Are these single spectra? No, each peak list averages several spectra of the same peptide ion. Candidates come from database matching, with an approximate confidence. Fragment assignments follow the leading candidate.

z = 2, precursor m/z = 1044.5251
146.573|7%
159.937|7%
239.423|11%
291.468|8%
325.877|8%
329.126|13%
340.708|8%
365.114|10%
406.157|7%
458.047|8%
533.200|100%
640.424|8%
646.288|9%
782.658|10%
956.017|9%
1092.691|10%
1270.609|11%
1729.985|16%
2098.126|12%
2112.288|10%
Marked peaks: 365.114 (y3+), 533.200 (y5+), 646.288 (y6+), 1270.609 (y12+), 329.126 (PAC[Carbamidomethyl] internal)
Candidate: AGLYAQTLPAQLSQLPAC[Carbamidomethyl]GE
Confidence in the match: possible, 60%
Alternative assignments: none close

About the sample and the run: Sample organism: Escherichia coli. Fragmentation was carried out by HCD.